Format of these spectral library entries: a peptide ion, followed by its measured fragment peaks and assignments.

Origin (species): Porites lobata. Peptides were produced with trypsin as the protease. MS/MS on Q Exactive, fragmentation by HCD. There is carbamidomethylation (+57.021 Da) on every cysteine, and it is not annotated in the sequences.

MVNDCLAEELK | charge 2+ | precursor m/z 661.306
101.071 = 96
102.055 = 101 (imm. E)
104.053 = 332 (imm. M)
120.081 = 126
129.102 = 222 (y1-H2O)
136.076 = 198
147.113 = 211 (y1)
158.100 = 242
159.092 = 91
175.119 = 189
178.053 = 91
201.123 = 1000
202.082 = 173
203.121 = 988 (a2)
210.025 = 208
215.139 = 102
229.118 = 517
231.116 = 245 (b2)
241.082 = 127
244.165 = 561
251.068 = 159
259.092 = 161
289.162 = 120
298.139 = 164
358.160 = 129
360.199 = 159
369.140 = 124
397.208 = 126
431.236 = 340
560.278 = 272
589.319 = 144 (y5)
675.812 = 91
707.346 = 430
835.405 = 300
862.430 = 96 (y7)
964.447 = 289
977.458 = 121 (y8)
1091.504 = 370 (y9)
1093.491 = 171
1106.455 = 118
Estimated probability: 90%